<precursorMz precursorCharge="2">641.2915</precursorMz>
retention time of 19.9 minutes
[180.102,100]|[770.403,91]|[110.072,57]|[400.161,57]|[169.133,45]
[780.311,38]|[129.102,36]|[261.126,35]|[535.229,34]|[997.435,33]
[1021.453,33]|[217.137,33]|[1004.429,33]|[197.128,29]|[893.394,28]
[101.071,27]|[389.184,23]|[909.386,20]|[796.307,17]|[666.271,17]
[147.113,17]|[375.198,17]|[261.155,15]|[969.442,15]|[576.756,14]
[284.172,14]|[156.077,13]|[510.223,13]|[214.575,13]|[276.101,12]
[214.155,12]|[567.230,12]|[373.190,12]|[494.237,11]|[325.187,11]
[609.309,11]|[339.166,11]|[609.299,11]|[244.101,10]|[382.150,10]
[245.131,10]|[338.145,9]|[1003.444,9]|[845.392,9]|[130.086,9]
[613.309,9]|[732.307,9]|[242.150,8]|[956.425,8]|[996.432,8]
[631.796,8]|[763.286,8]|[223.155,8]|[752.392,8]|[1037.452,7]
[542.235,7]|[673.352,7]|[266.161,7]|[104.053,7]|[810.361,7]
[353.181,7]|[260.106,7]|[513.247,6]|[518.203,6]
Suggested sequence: LM(ox)QLNMC(cam)NNK
Estimated confidence: 99%
PTMs: oxidation on M2 and carbamidomethylation on C7
Chemical formula: C50H88N16O17S3
Calculated monoisotopic mass: 1280.5675 Da
Share of listed intensity explained: 35%
Cleavages seen: 8 of 9
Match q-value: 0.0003
Observed mass: 1280.568 Da
Residues whose order the peaks leave open: L1-M2
Interpreted peaks:
147.113 → y1
261.155 → y2
375.198 → y3
535.229 → y4
666.271 → y5
780.311 → y6
893.394 → y7
1021.453 → y8
261.126 → b2
389.184 → b3
129.102 → y1-H2O
130.086 → y1-NH3
518.203 → y4-NH3
763.286 → y6-NH3
382.150 → y6-NH3 2+
1004.429 → y8-NH3
197.128 → b2-CH4SO
325.187 → b3-CH4SO
101.071 → Imm-Q
104.053 → Imm-M

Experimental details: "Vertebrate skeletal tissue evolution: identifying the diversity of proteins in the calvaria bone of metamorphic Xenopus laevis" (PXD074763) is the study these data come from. Species: Xenopus laevis. The study characterises the protein composition of calvaria (frontoparietal) bone from metamorphic Xenopus laevis tadpoles, to compare variation between sister proteins produced by gene duplication. Bone matrix proteins were extracted sequentially with guanidine (E1) and then EDTA (E2) and analysed by shotgun proteomics. The sample: material: calvaria bone (frontoparietal); time: stage NF60 (metamorphic tadpole). Enzyme used for proteolysis: trypsin. Data were collected with HCD fragmentation on Q Exactive HF-X.